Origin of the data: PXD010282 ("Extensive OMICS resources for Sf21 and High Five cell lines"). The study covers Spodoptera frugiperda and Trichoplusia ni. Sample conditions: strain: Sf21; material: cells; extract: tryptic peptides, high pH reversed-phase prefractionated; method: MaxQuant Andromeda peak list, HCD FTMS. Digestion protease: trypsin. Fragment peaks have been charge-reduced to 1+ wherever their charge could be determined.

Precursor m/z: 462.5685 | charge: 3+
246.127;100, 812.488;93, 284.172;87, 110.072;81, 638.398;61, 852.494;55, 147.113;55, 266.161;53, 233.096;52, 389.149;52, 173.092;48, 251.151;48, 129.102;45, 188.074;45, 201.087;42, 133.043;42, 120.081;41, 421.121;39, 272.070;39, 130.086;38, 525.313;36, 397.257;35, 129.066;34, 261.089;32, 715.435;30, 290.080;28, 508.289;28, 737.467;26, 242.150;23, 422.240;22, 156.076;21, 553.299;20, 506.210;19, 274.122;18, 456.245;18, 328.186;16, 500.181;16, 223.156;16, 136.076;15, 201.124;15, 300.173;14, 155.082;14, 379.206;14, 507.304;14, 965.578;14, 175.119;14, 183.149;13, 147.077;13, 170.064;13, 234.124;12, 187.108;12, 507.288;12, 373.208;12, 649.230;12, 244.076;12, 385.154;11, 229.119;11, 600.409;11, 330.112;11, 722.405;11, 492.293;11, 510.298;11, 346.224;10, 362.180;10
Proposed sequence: MEC[Carbamidomethyl]IDVLQLHK
Estimated confidence: confident
Modified residues: carbamidomethylation on C3; Formula: C59H100N16O18S2; Monoisotopic mass: 1384.6843 Da; Precursor mass error: -0.4 ppm; Cleavages seen: 9 of 10; Precursor neutral mass: 1384.684 Da; Order not shown by the fragments: M1-E2
Fragment matches: imm H (110.072) | y1-H2O (129.102) | y1-NH3 (130.086) | imm C(cam) (133.043) | y1 (147.113) | a2 (233.096) | b2 (261.089) | y2-H2O (266.161) | y2 (284.172) | int(IDV) (328.186) | int(QLH) (379.206) | int(C[Carbamidomethyl]ID) (389.149) | y3 (397.257) | b3 (421.121) | int(DVLQ) (456.245) | int(LQLH) (492.293) | y4-H2O (507.304) | y4-NH3 (508.289) | y4 (525.313) | y5 (638.398) | b5 (649.230) | y6 (737.467) | y7 (852.494) | y8 (965.578)